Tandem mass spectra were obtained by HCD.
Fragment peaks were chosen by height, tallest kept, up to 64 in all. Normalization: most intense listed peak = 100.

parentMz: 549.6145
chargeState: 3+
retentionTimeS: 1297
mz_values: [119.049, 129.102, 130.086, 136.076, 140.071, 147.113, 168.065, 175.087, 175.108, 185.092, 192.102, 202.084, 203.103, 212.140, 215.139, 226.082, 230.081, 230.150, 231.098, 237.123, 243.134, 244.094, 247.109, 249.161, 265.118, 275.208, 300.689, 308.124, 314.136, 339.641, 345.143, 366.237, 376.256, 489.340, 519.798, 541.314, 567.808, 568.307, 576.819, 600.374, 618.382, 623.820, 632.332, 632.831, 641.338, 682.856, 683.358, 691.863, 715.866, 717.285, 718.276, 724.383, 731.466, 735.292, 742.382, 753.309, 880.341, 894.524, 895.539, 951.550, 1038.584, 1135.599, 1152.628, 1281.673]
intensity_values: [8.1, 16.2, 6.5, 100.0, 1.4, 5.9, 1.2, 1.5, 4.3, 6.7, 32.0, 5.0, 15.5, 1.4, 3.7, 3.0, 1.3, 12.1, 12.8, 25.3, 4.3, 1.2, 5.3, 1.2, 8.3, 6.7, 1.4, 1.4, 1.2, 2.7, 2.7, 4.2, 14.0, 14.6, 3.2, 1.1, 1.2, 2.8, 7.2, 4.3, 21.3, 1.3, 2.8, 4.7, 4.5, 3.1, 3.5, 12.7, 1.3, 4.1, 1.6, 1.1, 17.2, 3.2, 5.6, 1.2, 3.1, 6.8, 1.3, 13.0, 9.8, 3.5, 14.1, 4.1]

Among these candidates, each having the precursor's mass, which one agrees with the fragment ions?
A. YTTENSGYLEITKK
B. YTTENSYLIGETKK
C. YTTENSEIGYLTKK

Option A, YTTENSGYLEITKK.

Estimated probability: 0.99
Fragment matches:
136.076 immonium Y
237.123 a2
618.382 y5
731.466 y6
129.102 y1-18
203.103 int. TT
489.340 y4
1152.628 y10
376.256 y3
951.550 y8
231.098 int. TE
691.863 y12(2+)
230.150 int. TK
1038.584 y9
265.118 b2
576.819 y10(2+)
894.524 y7
185.092 int. TT-18
275.208 y2
130.086 y1-17
147.113 y1
742.382 y13(2+)
247.109 b2-18
202.084 int. NS
632.831 y11-17(2+)
641.338 y11(2+)
243.134 int. LE
600.374 y5-18
175.108 int. TT-28
366.237 y6(2+)
1281.673 y11
215.139 int. IT
683.358 y12-18(2+) iso1
1135.599 y10-17
519.798 y9(2+)
735.292 b7-18
682.856 y12-18(2+)
226.082 int. EN-18
568.307 y10-17(2+)
632.332 y11-18(2+)
345.143 int. TEN
300.689 y5-18(2+)
308.124 int. SGY
212.140 int. TK-18
753.309 b7
244.094 int. EN
567.808 y10-18(2+)